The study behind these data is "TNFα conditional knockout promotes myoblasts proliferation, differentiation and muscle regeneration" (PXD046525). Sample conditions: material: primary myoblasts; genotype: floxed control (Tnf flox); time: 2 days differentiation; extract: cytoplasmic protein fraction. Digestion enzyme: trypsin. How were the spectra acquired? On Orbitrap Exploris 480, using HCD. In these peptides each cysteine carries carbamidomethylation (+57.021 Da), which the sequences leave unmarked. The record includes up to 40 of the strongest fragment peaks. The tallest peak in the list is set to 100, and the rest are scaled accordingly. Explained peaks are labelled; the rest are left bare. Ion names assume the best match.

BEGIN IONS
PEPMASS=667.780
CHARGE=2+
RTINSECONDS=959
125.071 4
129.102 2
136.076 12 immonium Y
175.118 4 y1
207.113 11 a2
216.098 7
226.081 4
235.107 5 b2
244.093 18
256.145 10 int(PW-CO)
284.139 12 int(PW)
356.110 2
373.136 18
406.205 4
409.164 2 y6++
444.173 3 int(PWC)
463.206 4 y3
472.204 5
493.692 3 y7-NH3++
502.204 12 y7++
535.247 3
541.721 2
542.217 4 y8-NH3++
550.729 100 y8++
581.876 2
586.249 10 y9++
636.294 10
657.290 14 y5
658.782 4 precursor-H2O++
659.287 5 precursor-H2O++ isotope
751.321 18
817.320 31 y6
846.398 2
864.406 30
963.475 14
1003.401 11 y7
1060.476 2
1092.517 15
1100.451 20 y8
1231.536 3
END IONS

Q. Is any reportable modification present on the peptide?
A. No, none to report.

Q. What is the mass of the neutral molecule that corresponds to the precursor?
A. That works out to 1333.545 Da: (m/z − 1.00728) × 2.

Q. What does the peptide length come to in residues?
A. 10 residues in total.

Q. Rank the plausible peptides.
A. YAPWCGHCQR (99%)

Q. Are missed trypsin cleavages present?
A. Missed cleavages: none.

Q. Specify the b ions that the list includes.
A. b2.

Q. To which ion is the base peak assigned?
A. The m/z 550.729 peak is y8++, meaning the last 8 residues (PWCGHCQR), charge 2+.

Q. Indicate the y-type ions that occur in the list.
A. y1, y3, y5, y6, y7, y8 and y9.